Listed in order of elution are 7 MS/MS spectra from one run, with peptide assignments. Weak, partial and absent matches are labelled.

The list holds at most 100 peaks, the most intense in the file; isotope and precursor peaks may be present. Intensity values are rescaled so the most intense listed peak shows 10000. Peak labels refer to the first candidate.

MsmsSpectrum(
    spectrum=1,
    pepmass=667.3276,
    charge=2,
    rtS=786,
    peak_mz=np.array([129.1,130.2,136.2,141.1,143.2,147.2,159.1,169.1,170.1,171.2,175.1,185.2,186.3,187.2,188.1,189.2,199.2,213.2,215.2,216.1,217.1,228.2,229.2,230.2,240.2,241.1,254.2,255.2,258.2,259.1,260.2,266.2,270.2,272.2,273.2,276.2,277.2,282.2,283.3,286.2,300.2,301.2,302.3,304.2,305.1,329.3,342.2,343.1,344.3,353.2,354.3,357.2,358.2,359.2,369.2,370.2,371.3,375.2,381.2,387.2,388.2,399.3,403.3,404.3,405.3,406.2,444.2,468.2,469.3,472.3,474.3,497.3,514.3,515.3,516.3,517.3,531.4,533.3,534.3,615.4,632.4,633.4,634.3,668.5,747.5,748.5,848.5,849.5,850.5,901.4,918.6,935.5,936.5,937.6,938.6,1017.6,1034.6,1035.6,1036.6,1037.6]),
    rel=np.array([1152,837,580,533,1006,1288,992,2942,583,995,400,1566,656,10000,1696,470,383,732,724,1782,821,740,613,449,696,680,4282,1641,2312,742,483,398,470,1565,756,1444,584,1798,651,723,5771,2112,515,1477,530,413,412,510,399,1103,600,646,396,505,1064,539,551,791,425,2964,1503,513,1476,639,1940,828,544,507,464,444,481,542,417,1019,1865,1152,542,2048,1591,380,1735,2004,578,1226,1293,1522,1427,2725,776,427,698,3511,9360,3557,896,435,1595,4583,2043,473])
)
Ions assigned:
- y1, 147.2
- y2, 276.2
- y3, 405.3
- y4, 533.3
- y5, 632.4
- y6, 747.5
- y7, 848.5
- y8, 935.5
- y9, 1034.6
- b2, 187.2
- b3, 300.2
- b4, 399.3
- y1-H2O, 129.1
- y2-H2O, 258.2
- y3-H2O, 387.2
- y4-H2O, 515.3
- y4-NH3, 516.3
- y5-NH3, 615.4
- y8-NH3, 918.6
- y9-NH3, 1017.6
- b2-H2O, 169.1
- b3-H2O, 282.2
- b4-H2O, 381.2
- a2, 159.1
- a3, 272.2
- a4, 371.3
Best match: EGIVSTDVQEEK
Conf.: 99%
Theoretical neutral mass: 1332.6409 Da
Backbone bonds with an ion: 10 of 11
Protein's organism: Apis mellifera

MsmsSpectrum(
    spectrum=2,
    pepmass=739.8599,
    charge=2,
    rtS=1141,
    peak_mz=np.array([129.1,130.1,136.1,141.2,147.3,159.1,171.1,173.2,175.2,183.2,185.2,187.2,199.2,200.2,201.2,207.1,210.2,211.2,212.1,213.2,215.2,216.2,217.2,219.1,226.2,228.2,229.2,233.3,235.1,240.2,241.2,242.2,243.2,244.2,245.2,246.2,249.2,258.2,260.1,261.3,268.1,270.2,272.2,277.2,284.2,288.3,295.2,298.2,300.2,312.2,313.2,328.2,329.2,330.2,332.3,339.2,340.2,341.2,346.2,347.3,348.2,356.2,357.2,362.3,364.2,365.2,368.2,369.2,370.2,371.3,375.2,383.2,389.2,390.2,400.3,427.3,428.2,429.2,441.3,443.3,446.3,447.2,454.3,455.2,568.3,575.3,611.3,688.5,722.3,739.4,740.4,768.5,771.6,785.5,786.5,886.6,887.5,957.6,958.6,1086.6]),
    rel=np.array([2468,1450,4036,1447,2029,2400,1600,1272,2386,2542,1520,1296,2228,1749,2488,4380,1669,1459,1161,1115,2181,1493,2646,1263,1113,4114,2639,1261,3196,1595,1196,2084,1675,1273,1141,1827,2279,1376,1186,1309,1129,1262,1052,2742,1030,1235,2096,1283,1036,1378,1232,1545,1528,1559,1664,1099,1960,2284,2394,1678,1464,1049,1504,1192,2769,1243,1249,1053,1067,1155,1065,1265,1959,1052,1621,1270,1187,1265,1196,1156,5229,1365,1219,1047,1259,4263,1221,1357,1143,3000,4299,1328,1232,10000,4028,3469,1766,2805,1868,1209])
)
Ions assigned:
- y1, 147.3
- y3, 332.3
- y4, 389.2
- y5, 446.3
- y6, 575.3
- y7, 688.5
- y8, 785.5
- y9, 886.6
- y10, 957.6
- y11, 1086.6
- b2, 159.1
- b3, 246.2
- y1-H2O, 129.1
- y2-NH3, 201.2
- y4-H2O, 371.3
- y8-NH3, 768.5
- b2-H2O, 141.2
- b3-H2O, 228.2
- b4-H2O, 375.2
- y5 iso1, 447.2
- y8 iso1, 786.5
- y9 iso1, 887.5
- y10 iso1, 958.6
Best match: GTSFEATPLEGGNAK
Conf.: 99%
Theoretical neutral mass: 1477.7049 Da
Backbone bonds with an ion: 12 of 14
Protein's organism: Apis mellifera

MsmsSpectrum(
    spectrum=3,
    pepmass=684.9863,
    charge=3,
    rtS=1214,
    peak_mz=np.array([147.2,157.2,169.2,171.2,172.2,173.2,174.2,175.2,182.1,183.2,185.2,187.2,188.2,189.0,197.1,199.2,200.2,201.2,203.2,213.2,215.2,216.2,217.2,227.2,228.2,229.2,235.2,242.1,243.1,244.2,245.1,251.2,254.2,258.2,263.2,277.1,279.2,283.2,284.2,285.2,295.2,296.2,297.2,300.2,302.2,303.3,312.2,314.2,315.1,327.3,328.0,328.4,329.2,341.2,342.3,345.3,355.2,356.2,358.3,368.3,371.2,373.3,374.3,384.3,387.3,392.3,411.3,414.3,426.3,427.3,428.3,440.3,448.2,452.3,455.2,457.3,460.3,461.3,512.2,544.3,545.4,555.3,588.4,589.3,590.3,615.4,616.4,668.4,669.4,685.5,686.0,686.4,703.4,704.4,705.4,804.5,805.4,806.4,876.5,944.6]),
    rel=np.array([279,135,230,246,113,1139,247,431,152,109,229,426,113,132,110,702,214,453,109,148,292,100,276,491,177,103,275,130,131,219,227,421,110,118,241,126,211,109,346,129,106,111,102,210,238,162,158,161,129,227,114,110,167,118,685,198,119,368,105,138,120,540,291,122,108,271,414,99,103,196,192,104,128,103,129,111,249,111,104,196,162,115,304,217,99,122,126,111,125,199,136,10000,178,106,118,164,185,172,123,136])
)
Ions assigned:
- y1, 147.2
- y3, 373.3
- y3^2, 187.2
- y4, 460.3
- y6, 588.4
- y7, 703.4
- y8, 804.5
- y17^2, 876.5
- b2, 201.2
- b3, 302.2
- y2-H2O, 258.2
- y3-H2O, 355.2
- y3-NH3, 356.2
- b3-H2O, 284.2
- a2, 173.2
- y7 iso1, 704.4
Best match: SITLSETTEDTATDGASPEK
Conf.: 90%
Theoretical neutral mass: 2051.9383 Da
Backbone bonds with an ion: 8 of 19
Protein's organism: Apis mellifera

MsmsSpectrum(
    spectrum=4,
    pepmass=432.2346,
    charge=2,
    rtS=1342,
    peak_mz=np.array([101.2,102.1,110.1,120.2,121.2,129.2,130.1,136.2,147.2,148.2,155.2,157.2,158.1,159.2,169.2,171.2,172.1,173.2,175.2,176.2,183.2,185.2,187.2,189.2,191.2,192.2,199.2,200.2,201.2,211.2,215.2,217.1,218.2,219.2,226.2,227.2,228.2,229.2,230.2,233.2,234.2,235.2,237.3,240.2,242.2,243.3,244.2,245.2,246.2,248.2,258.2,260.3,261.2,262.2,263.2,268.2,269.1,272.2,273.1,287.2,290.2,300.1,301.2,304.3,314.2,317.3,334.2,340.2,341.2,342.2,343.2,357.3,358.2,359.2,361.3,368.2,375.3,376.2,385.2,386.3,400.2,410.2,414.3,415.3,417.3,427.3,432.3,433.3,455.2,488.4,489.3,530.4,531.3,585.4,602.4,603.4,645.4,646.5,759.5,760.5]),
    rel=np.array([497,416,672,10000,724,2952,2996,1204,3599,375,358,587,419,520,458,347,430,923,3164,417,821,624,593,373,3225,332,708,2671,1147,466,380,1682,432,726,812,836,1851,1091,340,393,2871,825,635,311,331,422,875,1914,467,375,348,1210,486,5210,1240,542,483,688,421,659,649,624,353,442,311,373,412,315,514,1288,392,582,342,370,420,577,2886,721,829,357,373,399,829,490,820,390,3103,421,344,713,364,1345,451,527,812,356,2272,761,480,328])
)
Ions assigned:
- y1, 147.2
- y3, 375.3
- y4, 488.4
- y1-H2O, 129.2
- y1-NH3, 130.1
- b3-NH3, 359.2
- a2, 234.2
- b2-H2O or y2-H2O, 244.2
- b2-NH3 or y2-NH3, 245.2
- y2 or b2, 262.2
- y5 or b5, 602.4
- immonium F, 120.2
Best match: NFNILDK
Conf.: 75%
Competing matches: AFAAGADIK (10%)
Different peptides fit this precursor.

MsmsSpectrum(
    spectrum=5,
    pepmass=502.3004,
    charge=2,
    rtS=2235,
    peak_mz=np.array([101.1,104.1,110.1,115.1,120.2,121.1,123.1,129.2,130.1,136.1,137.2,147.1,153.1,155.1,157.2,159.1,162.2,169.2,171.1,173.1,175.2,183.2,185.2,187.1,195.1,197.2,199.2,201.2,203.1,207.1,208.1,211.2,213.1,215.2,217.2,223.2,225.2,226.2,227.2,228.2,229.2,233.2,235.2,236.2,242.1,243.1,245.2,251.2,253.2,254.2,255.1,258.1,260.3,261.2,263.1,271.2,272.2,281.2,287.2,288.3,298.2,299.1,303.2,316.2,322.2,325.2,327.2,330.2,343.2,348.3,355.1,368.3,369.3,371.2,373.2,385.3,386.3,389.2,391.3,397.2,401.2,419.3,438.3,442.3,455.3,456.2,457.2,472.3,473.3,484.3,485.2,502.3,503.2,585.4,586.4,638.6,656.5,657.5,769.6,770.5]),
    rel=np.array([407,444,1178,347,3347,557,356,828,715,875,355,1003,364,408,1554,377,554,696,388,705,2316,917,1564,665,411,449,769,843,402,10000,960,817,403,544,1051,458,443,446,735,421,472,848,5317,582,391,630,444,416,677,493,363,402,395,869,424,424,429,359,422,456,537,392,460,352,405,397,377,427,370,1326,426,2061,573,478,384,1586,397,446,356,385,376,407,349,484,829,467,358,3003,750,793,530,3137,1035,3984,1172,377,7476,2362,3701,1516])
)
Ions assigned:
- y1, 175.2
- y2, 288.3
- y3, 385.3
- y4, 472.3
- y5, 585.4
- y6, 656.5
- y7, 769.6
- b2, 235.2
- b3, 348.3
- b4, 419.3
- y1-H2O, 157.2
- y2-NH3, 271.2
- y3-NH3, 368.3
- y4-NH3, 455.3
- b2-H2O, 217.2
- b3-H2O, 330.2
- a2, 207.1
- immonium F, 120.2
- y3-NH3 iso1, 369.3
- y3 iso1, 386.3
- y4 iso1, 473.3
- y5 iso1, 586.4
- y6 iso1, 657.5
- y7 iso1, 770.5
Best match: SFIALSPLR
Conf.: 99%
Theoretical neutral mass: 1002.5862 Da
Backbone bonds with an ion: 7 of 8
Protein's organism: Apis mellifera

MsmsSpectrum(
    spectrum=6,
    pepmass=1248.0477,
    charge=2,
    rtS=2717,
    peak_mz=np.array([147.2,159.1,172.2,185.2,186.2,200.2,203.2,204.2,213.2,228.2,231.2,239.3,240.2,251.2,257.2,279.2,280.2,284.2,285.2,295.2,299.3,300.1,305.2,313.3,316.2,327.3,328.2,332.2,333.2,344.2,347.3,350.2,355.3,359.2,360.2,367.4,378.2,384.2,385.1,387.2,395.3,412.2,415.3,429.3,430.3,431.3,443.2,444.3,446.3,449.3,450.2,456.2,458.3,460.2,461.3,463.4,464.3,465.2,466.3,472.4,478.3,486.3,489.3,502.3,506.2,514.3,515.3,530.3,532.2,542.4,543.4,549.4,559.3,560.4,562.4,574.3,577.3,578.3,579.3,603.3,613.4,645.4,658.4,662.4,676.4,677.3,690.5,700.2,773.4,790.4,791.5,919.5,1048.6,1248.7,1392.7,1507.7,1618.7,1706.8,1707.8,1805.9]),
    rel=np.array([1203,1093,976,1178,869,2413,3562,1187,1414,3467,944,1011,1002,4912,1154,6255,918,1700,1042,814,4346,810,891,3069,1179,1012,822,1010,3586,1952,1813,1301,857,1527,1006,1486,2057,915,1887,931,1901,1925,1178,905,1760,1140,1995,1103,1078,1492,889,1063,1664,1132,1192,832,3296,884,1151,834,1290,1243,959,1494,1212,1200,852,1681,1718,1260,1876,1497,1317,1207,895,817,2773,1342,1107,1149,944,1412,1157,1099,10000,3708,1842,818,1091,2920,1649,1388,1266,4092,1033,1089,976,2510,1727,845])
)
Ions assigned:
- y1, 147.2
- y2, 333.2
- y3, 464.3
- y4, 579.3
- y5, 676.4
- y6, 790.4
- y7, 919.5
- y8, 1048.6
- y11, 1392.7
- y12, 1507.7
- y14, 1706.8
- y15, 1805.9
- b2, 279.2
- b3, 378.2
- b4, 506.2
- b5, 577.3
- b6, 690.5
- y2-NH3, 316.2
- y3-H2O, 446.3
- y5-H2O, 658.4
- y13-NH3, 1618.7
- b4-NH3, 489.3
- b5-H2O, 559.3
- a2, 251.2
- a3, 350.2
- a4, 478.3
- a5, 549.4
- a6, 662.4
- immonium W, 159.1
- y3 iso1, 465.2
- b5 iso1, 578.3
- y5 iso1, 677.3
- y6 iso1, 791.5
- y14 iso1, 1707.8
Best match: FMVQALVAQDNDDEENPDMWK
Conf.: 99%
Theoretical neutral mass: 2494.0781 Da
Backbone bonds with an ion: 16 of 20
Protein's organism: Apis mellifera

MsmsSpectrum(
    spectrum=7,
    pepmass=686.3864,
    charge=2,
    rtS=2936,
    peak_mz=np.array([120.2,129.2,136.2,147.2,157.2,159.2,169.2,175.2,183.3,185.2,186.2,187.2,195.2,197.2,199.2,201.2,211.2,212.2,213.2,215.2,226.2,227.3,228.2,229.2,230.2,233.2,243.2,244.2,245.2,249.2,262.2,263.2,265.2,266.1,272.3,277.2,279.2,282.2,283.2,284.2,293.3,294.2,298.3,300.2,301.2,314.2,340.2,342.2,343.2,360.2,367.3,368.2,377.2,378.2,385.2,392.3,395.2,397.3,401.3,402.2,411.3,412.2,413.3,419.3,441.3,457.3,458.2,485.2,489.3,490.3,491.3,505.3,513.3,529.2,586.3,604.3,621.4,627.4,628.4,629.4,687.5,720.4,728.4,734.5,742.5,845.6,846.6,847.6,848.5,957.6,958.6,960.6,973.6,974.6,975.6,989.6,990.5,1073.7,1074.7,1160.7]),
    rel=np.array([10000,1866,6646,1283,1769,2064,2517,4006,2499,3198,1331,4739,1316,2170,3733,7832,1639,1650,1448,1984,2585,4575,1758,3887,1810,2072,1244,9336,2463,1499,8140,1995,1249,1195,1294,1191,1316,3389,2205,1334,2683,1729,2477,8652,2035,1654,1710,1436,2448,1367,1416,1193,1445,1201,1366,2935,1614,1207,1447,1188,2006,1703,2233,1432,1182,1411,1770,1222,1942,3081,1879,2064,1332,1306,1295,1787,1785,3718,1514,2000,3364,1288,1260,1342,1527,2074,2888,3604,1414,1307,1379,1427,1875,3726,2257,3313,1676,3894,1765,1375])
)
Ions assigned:
- y1, 175.2
- y3, 419.3
- y7, 845.6
- y8, 973.6
- b2, 187.2
- b3, 300.2
- y1-H2O, 157.2
- y3-H2O, 401.3
- y5-H2O, 627.4
- b2-H2O, 169.2
- b3-H2O, 282.2
- a2, 159.2
- a3, 272.3
- y5-H2O iso1, 628.4
Best match: DAIVQAELLIMR
Conf.: 90%
Theoretical neutral mass: 1370.7592 Da
Backbone bonds with an ion: 6 of 11
Protein's organism: Apis mellifera

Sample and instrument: The biological source of the sample is Apis mellifera. Sample details: material: hemocytes; extract: cell-surface tryptic shaving peptides. The proteins were cleaved with trypsin. The spectra come from Orbitrap Exploris 240, and fragmentation was by HCD. Fragment tolerance: 0.5 m/z.